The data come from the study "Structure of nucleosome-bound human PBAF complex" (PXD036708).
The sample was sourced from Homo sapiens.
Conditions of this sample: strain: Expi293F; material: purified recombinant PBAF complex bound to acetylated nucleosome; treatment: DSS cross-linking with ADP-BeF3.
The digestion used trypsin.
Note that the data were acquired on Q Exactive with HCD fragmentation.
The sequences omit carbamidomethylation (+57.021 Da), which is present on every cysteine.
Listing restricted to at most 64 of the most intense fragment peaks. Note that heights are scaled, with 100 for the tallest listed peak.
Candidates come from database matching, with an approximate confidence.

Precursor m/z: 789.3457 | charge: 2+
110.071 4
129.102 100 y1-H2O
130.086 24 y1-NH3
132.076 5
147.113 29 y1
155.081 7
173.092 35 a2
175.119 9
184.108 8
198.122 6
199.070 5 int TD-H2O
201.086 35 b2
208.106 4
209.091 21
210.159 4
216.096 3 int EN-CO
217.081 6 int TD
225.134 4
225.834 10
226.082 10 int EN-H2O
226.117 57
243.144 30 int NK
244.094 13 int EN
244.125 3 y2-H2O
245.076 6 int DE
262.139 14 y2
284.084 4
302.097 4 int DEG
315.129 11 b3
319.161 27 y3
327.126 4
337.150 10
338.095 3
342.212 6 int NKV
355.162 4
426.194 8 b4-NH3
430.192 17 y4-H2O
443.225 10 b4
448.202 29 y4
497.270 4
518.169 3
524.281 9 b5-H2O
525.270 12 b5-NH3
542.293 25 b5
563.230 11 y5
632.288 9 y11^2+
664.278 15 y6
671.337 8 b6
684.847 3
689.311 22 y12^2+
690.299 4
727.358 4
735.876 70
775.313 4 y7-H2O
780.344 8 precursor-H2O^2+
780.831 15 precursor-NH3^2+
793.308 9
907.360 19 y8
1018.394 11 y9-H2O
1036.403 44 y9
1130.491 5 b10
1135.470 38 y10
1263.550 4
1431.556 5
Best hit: AENKVENETDEGDK
Estimated probability: 0.99
Other possibilities: nothing close
Mods: none | Molecular formula: C62H100N18O30 | Theoretical neutral mass: 1576.6853 Da | Error: -5.3 ppm | Cleavages seen: 11 of 13 | Source protein: SWI/SNF complex subunit SMARCC1 (SMARCC1, Q92922) | Protein's organism: Homo sapiens | Measured neutral mass: 1576.677 Da | Order taken from the database: A1-E2, N7-E8